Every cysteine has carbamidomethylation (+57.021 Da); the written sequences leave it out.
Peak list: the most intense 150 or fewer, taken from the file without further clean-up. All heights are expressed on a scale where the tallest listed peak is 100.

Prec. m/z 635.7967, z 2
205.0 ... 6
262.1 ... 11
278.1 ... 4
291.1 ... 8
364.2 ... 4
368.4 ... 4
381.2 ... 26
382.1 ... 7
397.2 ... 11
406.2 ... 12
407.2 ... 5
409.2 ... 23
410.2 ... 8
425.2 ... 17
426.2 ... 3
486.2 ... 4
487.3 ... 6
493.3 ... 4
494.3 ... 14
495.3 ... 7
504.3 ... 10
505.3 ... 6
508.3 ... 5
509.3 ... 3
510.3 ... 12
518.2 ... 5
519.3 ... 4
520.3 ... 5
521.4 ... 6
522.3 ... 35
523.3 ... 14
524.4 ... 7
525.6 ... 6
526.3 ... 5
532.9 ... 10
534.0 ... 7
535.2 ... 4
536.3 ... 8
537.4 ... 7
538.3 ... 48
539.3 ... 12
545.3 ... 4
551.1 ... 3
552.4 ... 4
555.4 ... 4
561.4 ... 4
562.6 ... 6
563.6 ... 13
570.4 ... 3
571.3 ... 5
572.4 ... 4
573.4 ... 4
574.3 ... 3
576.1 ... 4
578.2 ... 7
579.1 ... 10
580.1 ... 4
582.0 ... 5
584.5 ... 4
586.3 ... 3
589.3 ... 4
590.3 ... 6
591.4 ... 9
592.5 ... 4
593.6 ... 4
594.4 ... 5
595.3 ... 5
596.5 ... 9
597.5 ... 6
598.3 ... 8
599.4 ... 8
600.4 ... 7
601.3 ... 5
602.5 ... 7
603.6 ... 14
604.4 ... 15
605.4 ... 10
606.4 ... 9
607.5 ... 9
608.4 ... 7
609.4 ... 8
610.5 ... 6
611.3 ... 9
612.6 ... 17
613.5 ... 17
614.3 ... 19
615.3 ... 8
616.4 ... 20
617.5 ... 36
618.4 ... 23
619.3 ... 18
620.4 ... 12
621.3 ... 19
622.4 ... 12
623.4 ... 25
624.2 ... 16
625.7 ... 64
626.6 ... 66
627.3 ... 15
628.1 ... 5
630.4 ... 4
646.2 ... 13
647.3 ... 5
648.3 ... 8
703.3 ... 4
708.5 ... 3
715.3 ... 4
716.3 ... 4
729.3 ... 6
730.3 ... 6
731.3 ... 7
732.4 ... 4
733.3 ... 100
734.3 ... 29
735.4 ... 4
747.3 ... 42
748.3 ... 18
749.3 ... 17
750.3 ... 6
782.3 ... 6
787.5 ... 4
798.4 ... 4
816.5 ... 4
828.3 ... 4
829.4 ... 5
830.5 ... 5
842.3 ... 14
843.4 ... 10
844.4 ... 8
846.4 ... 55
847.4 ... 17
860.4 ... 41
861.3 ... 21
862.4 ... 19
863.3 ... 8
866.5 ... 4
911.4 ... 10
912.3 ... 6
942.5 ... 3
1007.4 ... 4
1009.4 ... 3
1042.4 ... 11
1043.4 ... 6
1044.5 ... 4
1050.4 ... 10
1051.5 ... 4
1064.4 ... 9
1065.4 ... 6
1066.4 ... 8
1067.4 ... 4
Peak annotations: y3 +GSK = 291.1, y4 +D = 406.2, y6 +P(+15.99)E = 648.3, y7 +T = 749.3, y8 +I = 862.4, y10 +GF = 1066.4, y11++ +F = 607.5, b2 +GF = 205.0, b3 +G = 262.1, b4 +F = 409.2, b5 +I = 522.3, b6 +T = 623.4, y5-NH3 = 518.2, y7-H2O = 731.3, b5-H2O = 504.3, a4 = 381.2, a5 = 494.3, prec-H2O++ = 626.6, b4 M+1 = 410.2, b5 M+1 = 523.3, y7 M+1 = 750.3, y8 M+1 = 863.3, y10 M+1 = 1067.4
Suggested sequence: GFGFITP(+15.99)EDGSK
Probability: 0.70
Other candidates: none found

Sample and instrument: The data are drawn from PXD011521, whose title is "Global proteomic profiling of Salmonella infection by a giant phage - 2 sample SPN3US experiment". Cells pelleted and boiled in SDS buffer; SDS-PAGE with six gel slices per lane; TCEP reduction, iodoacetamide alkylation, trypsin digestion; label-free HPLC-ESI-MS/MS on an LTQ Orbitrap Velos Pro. Protease for the digest: trypsin. Spectra were acquired on LTQ Orbitrap Velos. Fragments were measured at unit resolution, so match them within 0.5 m/z.